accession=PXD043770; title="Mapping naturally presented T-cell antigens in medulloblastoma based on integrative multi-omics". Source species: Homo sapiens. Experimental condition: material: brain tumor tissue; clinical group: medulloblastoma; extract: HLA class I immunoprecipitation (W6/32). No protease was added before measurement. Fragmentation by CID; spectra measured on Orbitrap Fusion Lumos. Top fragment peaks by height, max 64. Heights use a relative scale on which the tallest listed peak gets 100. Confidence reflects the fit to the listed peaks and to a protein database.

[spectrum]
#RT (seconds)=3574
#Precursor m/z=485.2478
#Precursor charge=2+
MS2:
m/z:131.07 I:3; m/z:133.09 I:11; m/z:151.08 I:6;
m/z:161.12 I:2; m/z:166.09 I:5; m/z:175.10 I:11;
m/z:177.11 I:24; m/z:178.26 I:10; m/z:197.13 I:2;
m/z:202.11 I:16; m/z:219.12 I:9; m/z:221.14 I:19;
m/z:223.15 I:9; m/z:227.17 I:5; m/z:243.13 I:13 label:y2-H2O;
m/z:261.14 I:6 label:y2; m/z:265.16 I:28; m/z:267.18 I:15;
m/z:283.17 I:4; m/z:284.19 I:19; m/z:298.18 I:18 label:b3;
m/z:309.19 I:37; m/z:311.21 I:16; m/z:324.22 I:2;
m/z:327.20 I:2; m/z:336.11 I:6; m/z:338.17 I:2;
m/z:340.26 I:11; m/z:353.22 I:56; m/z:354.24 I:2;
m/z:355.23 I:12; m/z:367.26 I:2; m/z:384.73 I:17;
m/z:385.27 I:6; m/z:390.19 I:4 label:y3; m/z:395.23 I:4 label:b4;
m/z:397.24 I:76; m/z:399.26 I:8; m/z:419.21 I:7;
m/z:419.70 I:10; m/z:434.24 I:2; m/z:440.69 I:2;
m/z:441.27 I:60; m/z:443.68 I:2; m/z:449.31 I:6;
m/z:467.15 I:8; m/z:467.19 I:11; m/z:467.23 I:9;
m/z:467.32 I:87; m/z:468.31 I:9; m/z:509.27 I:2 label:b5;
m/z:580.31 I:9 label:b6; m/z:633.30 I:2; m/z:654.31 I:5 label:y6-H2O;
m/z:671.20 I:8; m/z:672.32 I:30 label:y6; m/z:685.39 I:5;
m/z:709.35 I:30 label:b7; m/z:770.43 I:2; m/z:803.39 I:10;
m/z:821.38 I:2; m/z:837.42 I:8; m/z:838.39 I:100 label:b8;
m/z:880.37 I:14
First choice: SPIPNAEEL
Certainty: almost certain
PTMs: none
Intensity explained: 24%
Backbone bonds with an ion: 6 of 8
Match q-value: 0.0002
Protein match: Disheveled-associated activator of morphogenesis 2 (DAAM2, Q86T65)
Protein positions: 40-48
Observed mass: 968.481 Da
Stretches of unproven order: S1-I3